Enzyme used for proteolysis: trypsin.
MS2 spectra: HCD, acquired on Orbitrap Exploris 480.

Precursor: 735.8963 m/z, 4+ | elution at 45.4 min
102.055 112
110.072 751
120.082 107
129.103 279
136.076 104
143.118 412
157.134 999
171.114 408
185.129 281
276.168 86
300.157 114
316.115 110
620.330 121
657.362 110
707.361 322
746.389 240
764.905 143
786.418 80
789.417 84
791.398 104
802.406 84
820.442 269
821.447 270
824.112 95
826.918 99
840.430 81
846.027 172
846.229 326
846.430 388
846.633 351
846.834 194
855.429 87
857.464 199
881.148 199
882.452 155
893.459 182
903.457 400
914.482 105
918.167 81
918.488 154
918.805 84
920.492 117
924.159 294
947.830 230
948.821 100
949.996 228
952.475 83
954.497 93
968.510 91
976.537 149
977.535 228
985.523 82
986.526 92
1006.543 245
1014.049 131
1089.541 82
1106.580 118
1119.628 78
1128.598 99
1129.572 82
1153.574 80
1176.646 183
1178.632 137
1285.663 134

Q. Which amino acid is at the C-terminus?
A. Arginine (R)

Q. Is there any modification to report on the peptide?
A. None.

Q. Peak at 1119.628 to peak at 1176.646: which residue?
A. The spacing comes out at 57.018. That corresponds to glycine (G), residue mass 57.021.

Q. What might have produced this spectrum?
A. VAEATLTDIKAALDSGAHGIIFPMIETR
Est. probability: 98%

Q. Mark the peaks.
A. Imm-E = 102.055 | Imm-H = 110.072 | Imm-F = 120.082 | a2 = 143.118 | b2 = 171.114 | y2 = 276.168 | b3 = 300.157 | y11(2+) = 657.362 | y6 = 746.389 | y14(2+) = 764.905 | y24(3+) = 857.464 | y25(3+) = 881.148 | y7 = 893.459 | b9 = 914.482 | y26(3+) = 924.159 | y27(3+) = 947.830 | y18(2+) = 949.996 | y8 = 1006.543 | y19(2+) = 1014.049 | y9 = 1119.628 | y10 = 1176.646 | y22(2+) = 1178.632
Likely interfering peptide: LKELADVESIEGVISSLDGTK [z=3] - y6 = 620.330 | y7 = 707.361 | y8 = 820.442 | y10 = 976.537 | b9 = 985.523